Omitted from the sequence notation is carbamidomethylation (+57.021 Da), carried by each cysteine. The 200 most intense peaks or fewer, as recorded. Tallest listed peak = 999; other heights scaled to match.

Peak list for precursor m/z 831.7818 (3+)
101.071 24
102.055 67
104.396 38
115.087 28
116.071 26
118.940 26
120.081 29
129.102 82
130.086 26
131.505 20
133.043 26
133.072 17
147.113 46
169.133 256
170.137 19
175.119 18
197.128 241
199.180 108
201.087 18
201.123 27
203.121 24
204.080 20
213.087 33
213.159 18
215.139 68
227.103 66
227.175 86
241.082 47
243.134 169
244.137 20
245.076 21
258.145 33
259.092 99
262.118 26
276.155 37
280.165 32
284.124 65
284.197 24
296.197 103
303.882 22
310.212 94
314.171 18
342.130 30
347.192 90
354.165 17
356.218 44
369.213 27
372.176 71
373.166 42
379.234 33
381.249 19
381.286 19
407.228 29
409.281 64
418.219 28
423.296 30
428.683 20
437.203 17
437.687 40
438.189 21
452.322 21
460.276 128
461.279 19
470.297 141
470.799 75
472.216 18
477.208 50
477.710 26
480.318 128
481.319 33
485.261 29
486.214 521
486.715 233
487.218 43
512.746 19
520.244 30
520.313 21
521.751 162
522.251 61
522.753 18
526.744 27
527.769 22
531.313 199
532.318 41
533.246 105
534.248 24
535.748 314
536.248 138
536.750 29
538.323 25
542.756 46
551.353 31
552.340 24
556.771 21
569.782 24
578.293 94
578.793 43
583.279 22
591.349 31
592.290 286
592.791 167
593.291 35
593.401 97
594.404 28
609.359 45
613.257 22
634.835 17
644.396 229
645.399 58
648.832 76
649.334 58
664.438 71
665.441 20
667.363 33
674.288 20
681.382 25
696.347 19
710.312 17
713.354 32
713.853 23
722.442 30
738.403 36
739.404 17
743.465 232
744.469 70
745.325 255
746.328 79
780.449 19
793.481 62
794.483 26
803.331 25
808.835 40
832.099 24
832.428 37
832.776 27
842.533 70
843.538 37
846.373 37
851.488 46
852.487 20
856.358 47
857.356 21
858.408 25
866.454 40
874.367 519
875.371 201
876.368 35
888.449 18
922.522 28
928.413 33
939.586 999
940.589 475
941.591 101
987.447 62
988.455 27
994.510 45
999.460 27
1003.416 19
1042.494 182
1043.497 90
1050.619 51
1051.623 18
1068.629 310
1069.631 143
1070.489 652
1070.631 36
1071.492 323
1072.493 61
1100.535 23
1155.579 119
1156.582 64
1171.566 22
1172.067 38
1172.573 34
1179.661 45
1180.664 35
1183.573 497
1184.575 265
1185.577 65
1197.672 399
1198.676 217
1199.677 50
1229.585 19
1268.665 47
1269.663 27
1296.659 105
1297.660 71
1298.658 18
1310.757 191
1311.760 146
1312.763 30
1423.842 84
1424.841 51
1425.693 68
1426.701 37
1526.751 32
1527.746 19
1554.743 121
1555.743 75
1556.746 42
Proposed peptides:
* AW[Trp->Kynurenin]RDPDEPVLLEEPVVLALAEK	0.85
PTMs: oxidation to kynurenine on W2; Theoretical neutral mass: 2492.3163 Da; Precursor error: +2.9 ppm; Matched intensity: 85%; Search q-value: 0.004; From protein: Aldo-keto reductase family 1 member A1 (AKR1A1, P14550); Organism: Homo sapiens; Precursor neutral mass: 2492.324 Da; Residues whose order the peaks leave open: A1-W2, P5-D6
Peak identities:
939.586: y9
1070.489: b9
486.214: b8^2
874.367: b7
1183.573: b10
940.589: y9 isotope
1197.672: y11
1071.492: b9 isotope
535.748: b9^2
1068.629: y10
592.290: b10^2
1184.575: b10 isotope
169.133: internal-PV-CO
745.325: b6
197.128: internal-PV
486.715: b8^2 isotope
743.465: y7
644.396: y6
1198.676: y11 isotope
875.371: b7 isotope
531.313: y5
1310.757: y12
1042.494: a9
243.134: internal-LE
592.791: b10^2 isotope
1311.760: y12 isotope
1069.631: y10 isotope
470.297: y9^2
536.248: b9^2 isotope
480.318: internal-PVVLA
460.276: y4
1554.743: b13
1155.579: a10
199.180: internal-LL-CO
1296.659: b11
533.246: b4
296.197: internal-PVV
941.591: y9 2nd isotope
259.092: internal-EE
593.401: internal-PVVLAL
310.212: internal-PVL
347.192: y3
1043.497: a9 isotope
227.175: internal-LL
1423.842: y13
129.102: y1-H2O
746.328: b6 isotope
648.832: b11^2
1555.743: b13 isotope
470.799: y9^2 isotope
372.176: internal-LEE
1297.660: b11 isotope
744.469: y7 isotope
842.533: y8
215.139: internal-LE-CO
1425.693: b12
102.055: E immonium
227.103: internal-EP
1185.577: b10 2nd isotope
1156.582: a10 isotope
409.281: internal-PVVL
1072.493: b9 2nd isotope
645.399: y6 isotope
649.334: b11^2 isotope
1424.841: y13 isotope
1050.619: y10-H2O
477.208: b8-H2O^2
1199.677: y11 2nd isotope
1268.665: a11
241.082: internal-EE-H2O
856.358: b7-H2O
147.113: y1
1179.661: y11-H2O
356.218: internal-LLE
487.218: b8^2 2nd isotope
1556.746: b13 2nd isotope
373.166: b6^2
532.318: y5 isotope
437.687: b7^2
843.538: y8 isotope
846.373: a7
1426.701: b12 isotope
276.155: y2
1070.631: y10 2nd isotope
593.291: b10^2 2nd isotope
1180.664: y11-H2O isotope
876.368: b7 2nd isotope
258.145: y2-H2O
213.087: internal-DP
481.319: internal-PVVLA isotope
713.354: b12^2
1526.751: a13
342.130: internal-PDE
423.296: internal-PVLL
1312.763: y12 2nd isotope
485.261: internal-LLEE
536.750: b9^2 2nd isotope
418.219: b3
594.404: internal-PVVLAL isotope
526.744: b9-H2O^2
1269.663: a11 isotope
262.118: b2
477.710: b8-H2O^2 isotope
130.086: y1-NH3
681.382: internal-PVLLEE
552.340: internal-PVLLE
284.197: internal-VLA
534.248: b4 isotope
713.853: b12^2 isotope
438.189: b7^2 isotope
245.076: internal-DE
857.356: b7-H2O isotope
428.683: b7-H2O^2
244.137: internal-LE isotope
1527.746: a13 isotope
170.137: internal-PV-CO isotope
461.279: y4 isotope
1298.658: b11 2nd isotope
1051.623: y10-H2O isotope
201.087: internal-AE
213.159: internal-VL
314.171: internal-LAE
354.165: internal-LEE-H2O

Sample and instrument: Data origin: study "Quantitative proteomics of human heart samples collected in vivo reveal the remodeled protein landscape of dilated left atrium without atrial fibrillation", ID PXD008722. The analysed material came from Homo sapiens. Sample details: material: right atrium biopsy; clinical group: mitral valve regurgitation; fraction: 10. Protease: trypsin. Acquisition details: instrument Q Exactive, fragmentation HCD.